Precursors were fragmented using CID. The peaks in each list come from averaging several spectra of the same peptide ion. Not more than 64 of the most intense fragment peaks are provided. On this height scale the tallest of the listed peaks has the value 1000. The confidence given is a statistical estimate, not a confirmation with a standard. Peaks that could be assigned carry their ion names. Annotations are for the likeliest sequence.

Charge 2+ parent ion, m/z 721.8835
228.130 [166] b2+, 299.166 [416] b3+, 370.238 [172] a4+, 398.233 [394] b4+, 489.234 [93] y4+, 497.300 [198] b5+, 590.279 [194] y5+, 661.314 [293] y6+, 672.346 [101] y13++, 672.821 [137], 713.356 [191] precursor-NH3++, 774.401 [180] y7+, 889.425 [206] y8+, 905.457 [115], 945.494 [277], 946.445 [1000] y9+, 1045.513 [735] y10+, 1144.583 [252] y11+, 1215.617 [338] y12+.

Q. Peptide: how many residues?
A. Residue count: 14.

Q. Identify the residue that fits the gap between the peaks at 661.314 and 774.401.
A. The spacing comes out at 113.087. That corresponds to leucine or isoleucine (L/I), residue mass 113.084.

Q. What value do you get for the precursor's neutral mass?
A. 1441.752 Da, which is the difference m/z − 1.00728 multiplied by 2.

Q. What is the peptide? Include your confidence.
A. VQAVVGDLATQGER (prob. 99%)